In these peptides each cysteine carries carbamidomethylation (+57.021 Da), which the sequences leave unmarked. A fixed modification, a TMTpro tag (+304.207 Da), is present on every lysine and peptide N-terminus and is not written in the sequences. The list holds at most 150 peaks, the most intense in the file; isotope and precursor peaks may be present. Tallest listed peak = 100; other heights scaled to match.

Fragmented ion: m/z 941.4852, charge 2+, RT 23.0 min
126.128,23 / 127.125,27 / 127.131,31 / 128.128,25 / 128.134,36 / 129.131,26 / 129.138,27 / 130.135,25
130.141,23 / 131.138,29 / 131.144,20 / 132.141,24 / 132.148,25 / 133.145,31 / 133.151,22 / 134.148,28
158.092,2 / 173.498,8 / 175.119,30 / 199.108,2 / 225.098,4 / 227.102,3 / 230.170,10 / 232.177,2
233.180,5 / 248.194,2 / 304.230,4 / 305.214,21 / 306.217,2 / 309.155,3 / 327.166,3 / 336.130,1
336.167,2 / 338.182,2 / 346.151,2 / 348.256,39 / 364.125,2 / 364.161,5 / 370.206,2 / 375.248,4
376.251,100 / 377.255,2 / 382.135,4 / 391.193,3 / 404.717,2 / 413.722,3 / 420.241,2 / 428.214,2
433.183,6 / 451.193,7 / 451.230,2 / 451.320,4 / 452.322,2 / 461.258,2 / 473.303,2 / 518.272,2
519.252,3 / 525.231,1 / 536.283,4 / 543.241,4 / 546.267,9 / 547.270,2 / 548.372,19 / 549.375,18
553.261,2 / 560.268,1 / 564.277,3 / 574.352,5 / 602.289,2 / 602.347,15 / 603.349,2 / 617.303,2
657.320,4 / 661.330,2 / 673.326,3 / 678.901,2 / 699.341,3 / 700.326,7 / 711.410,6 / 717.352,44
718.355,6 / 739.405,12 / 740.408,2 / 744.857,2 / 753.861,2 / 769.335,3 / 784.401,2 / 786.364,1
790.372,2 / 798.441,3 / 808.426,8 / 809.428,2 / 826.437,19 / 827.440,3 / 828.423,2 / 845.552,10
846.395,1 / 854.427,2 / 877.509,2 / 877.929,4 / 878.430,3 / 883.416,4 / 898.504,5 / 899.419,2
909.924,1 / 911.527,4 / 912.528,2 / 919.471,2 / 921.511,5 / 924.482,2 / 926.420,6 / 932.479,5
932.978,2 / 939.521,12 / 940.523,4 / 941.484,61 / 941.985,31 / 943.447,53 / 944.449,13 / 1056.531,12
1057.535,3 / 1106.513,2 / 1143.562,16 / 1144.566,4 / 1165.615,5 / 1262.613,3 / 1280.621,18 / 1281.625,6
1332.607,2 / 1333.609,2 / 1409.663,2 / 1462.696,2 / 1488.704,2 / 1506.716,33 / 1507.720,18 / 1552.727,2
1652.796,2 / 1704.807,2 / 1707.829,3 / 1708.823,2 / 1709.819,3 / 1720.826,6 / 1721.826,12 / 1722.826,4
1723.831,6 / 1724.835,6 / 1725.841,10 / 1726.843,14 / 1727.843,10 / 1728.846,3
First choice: APEHSIPEPTQTDR
ID confidence: almost certain
Modified residues: only the fixed ones; Monoisotopic mass: 1880.9553 Da; Precursor error: +0.3 ppm; Intensity explained: 81%; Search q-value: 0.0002; Measured neutral mass: 1880.956 Da
Assignments: 376.25 b1 | 941.48 precursor^2 | 943.45 y8 | 717.35 y6 | 348.26 a1 | 128.13 reporter | 1506.72 y13 | 133.15 reporter | 941.99 precursor^2 13C | 127.13 reporter | 175.12 y1 | 131.14 reporter | 134.15 reporter | 127.13 reporter | 129.14 reporter | 129.13 reporter | 130.14 reporter | 132.15 reporter | 128.13 reporter | 132.14 reporter | 126.13 reporter | 130.14 reporter | 133.15 reporter | 305.21 tag ion | 131.14 reporter | 826.44 b5 | 1280.62 y11 | 1507.72 y13 13C | 1143.56 y10 | 602.35 b3 | 944.45 y8 13C | 739.41 b4 | 1056.53 y9 | 939.52 b6 | 808.43 b5-H2O | 451.19 PEHS internal | 700.33 y6-NH3 | 1281.63 y11 13C | 926.42 y8-NH3 | 711.41 a4 | 718.36 y6 13C | 921.51 b6-H2O | 574.35 a3 | 364.16 PEH internal | 1165.62 b8 | 932.48 precursor-H2O^2 | 911.53 a6 | 543.24 PTQTD internal | 1144.57 y10 13C | 940.52 b6 13C | 225.10 HS internal | 227.10 PE internal | 1057.54 y9 13C | 564.28 PEHSI internal | 519.25 y4 | 798.44 a5 | 391.19 y3 | 309.16 PTQ-H2O internal | 699.34 y6-H2O | 327.17 PTQ internal | 1262.61 y11-H2O | 827.44 b5 13C | 753.86 y13^2 | 932.98 precursor-H2O^2 13C | 428.21 PTQT internal | 158.09 y1-NH3 | 553.26 PEPTQ internal | 1409.66 y12 | 1488.70 y13-H2O | 473.30 b2 | 740.41 b4 13C | 306.22 tag ion 13C | 338.18 HSI internal | 346.15 PEH-H2O internal | 809.43 b5-H2O 13C | 854.43 b13^2 | 377.26 b1 13C | 744.86 y13-H2O^2 | 199.11 PT internal | 602.29 y5-H2O | 603.35 b3 13C | 661.33 PEHSIP internal | 912.53 a6 13C | 846.40 y7

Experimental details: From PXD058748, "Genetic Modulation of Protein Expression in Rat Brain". The specimen is from Rattus norvegicus. Sample conditions: material: whole brain. Enzyme used for proteolysis: trypsin. Instrument: Orbitrap Fusion (fragmentation by HCD).